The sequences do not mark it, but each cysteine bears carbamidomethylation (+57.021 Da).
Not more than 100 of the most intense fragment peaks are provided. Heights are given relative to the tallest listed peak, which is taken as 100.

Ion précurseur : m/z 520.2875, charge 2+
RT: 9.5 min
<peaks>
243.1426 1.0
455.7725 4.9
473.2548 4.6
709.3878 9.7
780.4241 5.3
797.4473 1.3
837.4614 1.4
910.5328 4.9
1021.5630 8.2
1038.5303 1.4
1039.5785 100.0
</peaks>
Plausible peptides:
* ELAPRPNSR (high)
Modifications: none | Formula: C43H74N16O14 | Intensity explained: 21% | Bonds covered: 3 of 8 | Precursor neutral mass: 1038.560 Da
Peak identities: y4 = 473.2548 | y7 = 797.4473 | y8 = 910.5328 | y8++ = 455.7725 | y6-NH3 = 709.3878 | y7-NH3 = 780.4241

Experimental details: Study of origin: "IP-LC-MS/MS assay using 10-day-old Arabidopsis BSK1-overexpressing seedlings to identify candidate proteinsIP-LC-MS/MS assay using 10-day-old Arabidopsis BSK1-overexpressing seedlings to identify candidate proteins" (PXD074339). organism=Arabidopsis thaliana. Experimental condition: material: seedlings; time: 10 days; extract: anti-GFP immunoprecipitation. Protease: trypsin. Recorded with CID fragmentation (instrument: timsTOF Pro).